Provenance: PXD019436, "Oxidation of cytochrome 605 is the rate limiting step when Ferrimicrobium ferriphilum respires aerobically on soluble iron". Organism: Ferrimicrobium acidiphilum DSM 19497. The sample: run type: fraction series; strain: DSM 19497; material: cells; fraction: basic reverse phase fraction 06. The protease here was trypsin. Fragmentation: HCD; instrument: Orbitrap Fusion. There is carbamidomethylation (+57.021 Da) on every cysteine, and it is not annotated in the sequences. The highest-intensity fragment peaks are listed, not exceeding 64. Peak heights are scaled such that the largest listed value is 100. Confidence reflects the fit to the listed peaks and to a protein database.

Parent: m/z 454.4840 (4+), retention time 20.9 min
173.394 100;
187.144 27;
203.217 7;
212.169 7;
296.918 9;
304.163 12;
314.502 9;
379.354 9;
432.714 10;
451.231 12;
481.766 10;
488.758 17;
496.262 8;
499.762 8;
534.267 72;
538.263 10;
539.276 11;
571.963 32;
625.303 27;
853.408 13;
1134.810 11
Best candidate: TIDRGGKPHDLSSFER
Probability: 99%
Error: -0.1 ppm | Intensity explained: 47% | Bond coverage: 7 of 15 | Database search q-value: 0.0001 | Source protein: 3-oxoacyl-[acyl-carrier-protein] reductase FabG (fabG1, A0A0D8FXX1) | Location: 94-109 | Taxon: Ferrimicrobium acidiphilum
Assignments: 304.163 -> y2 | 451.231 -> y3 | 538.263 -> y4 | 853.408 -> y7 | 534.267 -> y14(3+) | 571.963 -> y15(3+) | 481.766 -> b9(2+) | 539.276 -> b10(2+) | 187.144 -> a2